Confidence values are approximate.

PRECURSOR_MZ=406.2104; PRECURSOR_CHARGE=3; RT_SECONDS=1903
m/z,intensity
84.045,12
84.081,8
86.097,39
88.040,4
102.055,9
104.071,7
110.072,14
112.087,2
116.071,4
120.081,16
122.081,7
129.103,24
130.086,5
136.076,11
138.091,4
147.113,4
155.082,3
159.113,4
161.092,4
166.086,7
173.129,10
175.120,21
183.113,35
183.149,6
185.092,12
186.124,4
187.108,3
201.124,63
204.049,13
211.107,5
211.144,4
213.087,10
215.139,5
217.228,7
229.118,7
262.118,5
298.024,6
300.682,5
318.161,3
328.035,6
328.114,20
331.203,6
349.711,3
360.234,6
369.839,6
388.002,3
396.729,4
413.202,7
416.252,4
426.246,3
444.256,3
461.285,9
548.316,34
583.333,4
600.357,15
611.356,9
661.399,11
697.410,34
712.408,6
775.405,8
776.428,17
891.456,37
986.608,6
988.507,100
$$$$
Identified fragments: [(84.05, "imm. E-H2O"), (84.08, "imm. K-NH3"), (86.10, "imm. L/I"), (88.04, "imm. D"), (102.06, "a1"), (112.09, "imm. R-NH3"), (175.12, "y1"), (185.09, "PD-CO internal"), (186.12, "GK internal"), (201.12, "a2"), (211.11, "b2-H2O"), (213.09, "PD internal"), (229.12, "b2"), (328.11, "PDD internal"), (331.20, "y6^2"), (360.23, "y3"), (444.26, "y4-NH3"), (461.29, "y4"), (548.32, "y5"), (661.40, "y6"), (776.43, "y7"), (891.46, "y8"), (988.51, "y9")]
Proposed peptide: EVPDDISTGKR
Reliability: confident, 99%
Chemical formula: C50H85N15O20; Error: -0.1 ppm; Cleavages seen: 8 of 10; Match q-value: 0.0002; From protein: Girdin (CCDC88A, Q3V6T2); Species: Homo sapiens; Observed mass: 1215.609 Da; Stretches of unproven order: E1-V2, G9-K10

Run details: Organism of origin: Homo sapiens. Experimental condition: extract: MHC class I immunoprecipitated peptides. These are peptides measured without any protease digest. Measured on orbitrap.